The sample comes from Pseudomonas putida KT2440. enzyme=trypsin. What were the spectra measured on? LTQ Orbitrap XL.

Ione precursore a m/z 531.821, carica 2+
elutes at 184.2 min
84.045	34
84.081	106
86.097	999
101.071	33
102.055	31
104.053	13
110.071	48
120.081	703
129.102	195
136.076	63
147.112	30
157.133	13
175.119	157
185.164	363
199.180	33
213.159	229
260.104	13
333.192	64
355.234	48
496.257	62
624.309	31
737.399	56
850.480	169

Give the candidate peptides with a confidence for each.
VLLIQYWK (0.99)

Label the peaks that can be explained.
84.045 imm(Q-NH3) | 84.081 imm(K-NH3) | 86.097 imm(L/I) | 101.071 imm(Q) | 129.102 y1-H2O | 136.076 imm(Y) | 147.112 y1 | 185.164 a2 | 213.159 b2 | 333.192 y2 | 355.234 int. LIQ | 496.257 y3 | 624.309 y4 | 737.399 y5 | 850.480 y6